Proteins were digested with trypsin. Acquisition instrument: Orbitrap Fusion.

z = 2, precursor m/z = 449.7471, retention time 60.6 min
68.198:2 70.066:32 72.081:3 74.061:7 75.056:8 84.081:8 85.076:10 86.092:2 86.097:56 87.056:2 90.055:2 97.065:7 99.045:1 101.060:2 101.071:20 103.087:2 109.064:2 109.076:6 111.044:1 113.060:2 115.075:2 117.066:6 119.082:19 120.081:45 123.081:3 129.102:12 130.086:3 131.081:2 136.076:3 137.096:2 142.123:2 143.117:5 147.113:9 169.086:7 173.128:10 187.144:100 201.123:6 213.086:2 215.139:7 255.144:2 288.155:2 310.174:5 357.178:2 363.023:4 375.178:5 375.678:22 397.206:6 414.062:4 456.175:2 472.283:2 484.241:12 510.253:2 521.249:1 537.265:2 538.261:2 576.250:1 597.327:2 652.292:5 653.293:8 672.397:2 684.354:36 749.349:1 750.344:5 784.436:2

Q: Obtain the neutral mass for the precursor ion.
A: (m/z − 1.00728) × 2 = 897.480 Da.

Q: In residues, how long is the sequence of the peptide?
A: It contains 8 residues.

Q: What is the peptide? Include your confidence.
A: TISLSSYK
Posterior probability: 99%
Other candidates: none

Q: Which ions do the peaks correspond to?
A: 147.113 = y1, 310.174 = y2, 397.206 = y3, 484.241 = y4, 597.327 = y5, 684.354 = y6, 215.139 = b2, 129.102 = y1-H2O, 130.086 = y1-NH3, 74.061 = a1, 187.144 = a2, 173.128 = IS-CO internal, 201.123 = IS internal, 288.155 = SLS internal, 84.081 = imm K-NH3, 86.097 = imm L/I, 136.076 = imm Y